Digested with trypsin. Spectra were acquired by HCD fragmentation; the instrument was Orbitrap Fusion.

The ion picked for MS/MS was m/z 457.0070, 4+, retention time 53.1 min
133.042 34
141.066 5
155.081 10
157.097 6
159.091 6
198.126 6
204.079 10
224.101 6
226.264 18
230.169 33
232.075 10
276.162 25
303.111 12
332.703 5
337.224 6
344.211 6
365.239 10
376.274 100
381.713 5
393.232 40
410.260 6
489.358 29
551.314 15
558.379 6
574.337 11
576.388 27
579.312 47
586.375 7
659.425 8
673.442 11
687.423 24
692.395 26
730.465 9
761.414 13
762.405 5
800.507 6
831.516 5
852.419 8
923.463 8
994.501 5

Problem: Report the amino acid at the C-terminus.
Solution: K (lysine).

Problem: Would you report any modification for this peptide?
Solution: Yes, it has a TMT 6/10/11-plex tag on the N-terminus, carbamidomethylation on C4 and a TMT 6/10/11-plex tag on K12.

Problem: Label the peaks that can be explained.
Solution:
mz,ion
133.04,imm. C(cam)
155.08,internal-GP
159.09,imm. W
204.08,internal-C[Carbamidomethyl]A-CO
230.17,cleaved tag
232.08,internal-C[Carbamidomethyl]A
303.11,internal-C[Carbamidomethyl]AA
337.22,y4^2
365.24,a1
376.27,y1
393.23,b1
489.36,y2
551.31,a2
558.38,y3-H2O
576.39,y3
579.31,b2
673.44,y4
692.40,b3
730.47,y5
831.52,y6
852.42,b4
923.46,b5
994.50,b6

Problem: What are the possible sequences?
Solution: [TMT6plex]-YWLC[Carbamidomethyl]AATGPSIK[TMT6plex], 0.99

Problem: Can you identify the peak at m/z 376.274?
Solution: The signal at m/z 376.274 is annotated y1: the last residue (K), charge 1+.